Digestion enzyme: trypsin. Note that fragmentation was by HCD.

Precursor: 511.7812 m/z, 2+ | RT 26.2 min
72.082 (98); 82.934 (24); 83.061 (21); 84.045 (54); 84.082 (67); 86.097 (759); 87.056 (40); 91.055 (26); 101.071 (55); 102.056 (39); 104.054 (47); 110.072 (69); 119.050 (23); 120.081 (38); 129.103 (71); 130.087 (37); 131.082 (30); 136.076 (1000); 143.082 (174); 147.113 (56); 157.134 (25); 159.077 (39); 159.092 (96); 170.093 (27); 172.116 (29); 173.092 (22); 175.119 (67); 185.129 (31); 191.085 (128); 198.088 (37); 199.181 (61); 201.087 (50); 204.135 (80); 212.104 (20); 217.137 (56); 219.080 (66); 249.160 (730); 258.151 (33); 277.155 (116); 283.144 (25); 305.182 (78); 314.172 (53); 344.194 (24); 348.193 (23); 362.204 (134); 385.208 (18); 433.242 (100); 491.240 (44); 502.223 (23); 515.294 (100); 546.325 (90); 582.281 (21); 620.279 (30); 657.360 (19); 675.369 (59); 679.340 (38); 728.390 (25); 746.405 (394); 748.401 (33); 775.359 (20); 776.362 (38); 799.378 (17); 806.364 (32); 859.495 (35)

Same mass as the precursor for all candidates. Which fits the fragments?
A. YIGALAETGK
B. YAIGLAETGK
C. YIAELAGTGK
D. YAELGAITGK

C = YIAELAGTGK. b and y ions that find a matching peak: 6 for A, 6 for B, 11 for C and 5 for D.

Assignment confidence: 0.99
Peak assignments:
immonium E-H2O	84.05
immonium K-NH3	84.08
immonium L/I	86.10
immonium E	102.06
y1-H2O	129.10
y1-NH3	130.09
internal GT-CO	131.08
immonium Y	136.08
y1	147.11
internal IA-CO	157.13
internal GT	159.08
internal AE-CO	173.09
internal IA	185.13
internal AE	201.09
y2	204.14
a2	249.16
b2	277.16
y3	305.18
internal IAE	314.17
y4-H2O	344.19
b3	348.19
y4	362.20
internal AELA	385.21
y5	433.24
y6	546.33
y7-H2O	657.36
y7	675.37
y8-H2O	728.39
y8	746.41
y9	859.50